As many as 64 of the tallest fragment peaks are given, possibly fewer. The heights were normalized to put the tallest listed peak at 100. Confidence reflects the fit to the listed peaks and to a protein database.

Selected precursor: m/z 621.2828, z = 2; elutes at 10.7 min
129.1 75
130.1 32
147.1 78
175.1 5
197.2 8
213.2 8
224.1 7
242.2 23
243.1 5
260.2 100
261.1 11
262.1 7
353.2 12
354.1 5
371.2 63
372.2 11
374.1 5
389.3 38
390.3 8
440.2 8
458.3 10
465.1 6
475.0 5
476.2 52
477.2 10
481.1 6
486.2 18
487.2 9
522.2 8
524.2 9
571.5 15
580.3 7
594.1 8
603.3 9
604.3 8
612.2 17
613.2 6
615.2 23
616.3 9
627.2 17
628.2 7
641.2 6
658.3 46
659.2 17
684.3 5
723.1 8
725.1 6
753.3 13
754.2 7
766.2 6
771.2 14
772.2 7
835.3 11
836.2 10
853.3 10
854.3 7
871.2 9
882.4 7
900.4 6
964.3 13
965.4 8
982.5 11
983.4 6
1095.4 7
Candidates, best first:
  KLEDEC[+47.9847]SELK, 90%
PTMs: trioxidation on C6 | Chemical formula: C49H84N12O23S | Precursor error: +1.4 ppm | Explained intensity: 62% | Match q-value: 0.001 | Precursor neutral mass: 1240.551 Da
Assignments:
ion	m/z
y2	260.2
y1	147.1
y1-H2O	129.1
b3	371.2
y4	476.2
y3	389.3
b2	242.2
b5	615.2
b4	486.2
precursor-H2O(2+)	612.2
y5	627.2
b8-H2O	964.3
b3-H2O	353.2
b8	982.5
b7-H2O	835.3
a4 or y4-H2O	458.3
y4 isotope	477.2
b7	853.3
b5 isotope	616.3
y7	871.2
y3 isotope	390.3
y5 isotope	628.2
b2-H2O	224.1
b6	766.2

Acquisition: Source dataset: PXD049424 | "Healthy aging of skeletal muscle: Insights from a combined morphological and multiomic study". The analysed material came from Homo sapiens. Recorded for this sample: material: skeletal muscle biopsy; clinical group: healthy (no neuromuscular disorder); extract: whole tissue protein lysate, tryptic digest. enzyme=trypsin. Instrument and fragmentation method: Orbitrap Fusion Lumos, HCD. Expect fragment mass errors of up to 0.5 m/z.